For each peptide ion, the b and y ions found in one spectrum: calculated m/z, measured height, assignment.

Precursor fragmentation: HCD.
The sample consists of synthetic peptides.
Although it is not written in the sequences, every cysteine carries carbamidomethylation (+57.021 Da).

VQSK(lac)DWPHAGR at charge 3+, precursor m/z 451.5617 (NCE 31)
- m/z: 1038.512 Int.: 4 "y8"
- m/z: 838.395 Int.: 28 "y7"
- m/z: 723.369 Int.: 29 "y6"
- m/z: 627.305 Int.: 5 "y10++"
- m/z: 563.275 Int.: 54 "y9++"
- m/z: 561.272 Int.: 6 "b9++"
- m/z: 537.289 Int.: 100 "y5"
- m/z: 525.754 Int.: 2 "b8++"
- m/z: 519.759 Int.: 7 "y8++"
- m/z: 440.236 Int.: 37 "y4"
- m/z: 419.701 Int.: 12 "y7++"
- m/z: 362.188 Int.: 21 "y6++"
- m/z: 303.178 Int.: 19 "y3"
- m/z: 269.148 Int.: 30 "y5++"
- m/z: 258.145 Int.: 4 "b4++"
- m/z: 232.140 Int.: 12 "y2"
- m/z: 228.134 Int.: 40 "b2"
- m/z: 220.622 Int.: 15 "y4++"
- m/z: 175.119 Int.: 48 "y1"

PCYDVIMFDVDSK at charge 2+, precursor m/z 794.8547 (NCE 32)
- m/z: 1331.619 Int.: 17 "y11"
- m/z: 1168.555 Int.: 8 "y10"
- m/z: 1053.529 Int.: 29 "y9"
- m/z: 954.460 Int.: 20 "y8"
- m/z: 841.376 Int.: 35 "y7"
- m/z: 748.333 Int.: 15 "b6"
- m/z: 710.336 Int.: 27 "y6"
- m/z: 635.249 Int.: 33 "b5"
- m/z: 563.267 Int.: 24 "y5"
- m/z: 536.181 Int.: 45 "b4"
- m/z: 448.240 Int.: 41 "y4"
- m/z: 421.154 Int.: 17 "b3"
- m/z: 349.172 Int.: 21 "y3"
- m/z: 258.091 Int.: 100 "b2"
- m/z: 234.145 Int.: 55 "y2"
- m/z: 147.113 Int.: 23 "y1"

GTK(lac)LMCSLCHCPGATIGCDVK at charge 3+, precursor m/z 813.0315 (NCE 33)
- m/z: 823.351 Int.: 10 "b14++"
- m/z: 578.260 Int.: 11 "y5"
- m/z: 472.277 Int.: 17 "b4"
- m/z: 361.208 Int.: 18 "y3"
- m/z: 359.193 Int.: 100 "b3"
- m/z: 246.181 Int.: 64 "y2"
- m/z: 159.076 Int.: 13 "b2"
- m/z: 147.113 Int.: 63 "y1"

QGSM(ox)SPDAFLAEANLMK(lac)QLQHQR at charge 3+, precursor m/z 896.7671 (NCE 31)
- m/z: 1638.838 Int.: 6 "y13"
- m/z: 1567.801 Int.: 6 "y12"
- m/z: 1548.700 Int.: 5 "b15"
- m/z: 1438.758 Int.: 42 "y11"
- m/z: 1367.721 Int.: 9 "y10"
- m/z: 1253.678 Int.: 16 "y9"
- m/z: 1208.591 Int.: 10 "y20++"
- m/z: 1140.594 Int.: 68 "y8"
- m/z: 1135.073 Int.: 28 "y19++"
- m/z: 1091.557 Int.: 21 "y18++"
- m/z: 1050.456 Int.: 17 "b10"
- m/z: 1009.554 Int.: 100 "y7"
- m/z: 949.999 Int.: 55 "y15++"
- m/z: 876.465 Int.: 2 "y14++"
- m/z: 819.923 Int.: 24 "y13++"
- m/z: 809.438 Int.: 88 "y6"
- m/z: 790.304 Int.: 8 "b8"
- m/z: 784.404 Int.: 47 "y12++"
- m/z: 719.266 Int.: 24 "b7"
- m/z: 684.364 Int.: 14 "y10++"
- m/z: 681.379 Int.: 19 "y5"
- m/z: 570.801 Int.: 26 "y8++"
- m/z: 568.295 Int.: 14 "y4"
- m/z: 507.187 Int.: 37 "b5"
- m/z: 440.236 Int.: 63 "y3"
- m/z: 420.155 Int.: 7 "b4"
- m/z: 405.222 Int.: 3 "y6++"
- m/z: 303.178 Int.: 47 "y2"
- m/z: 186.087 Int.: 43 "b2"
- m/z: 175.119 Int.: 45 "y1"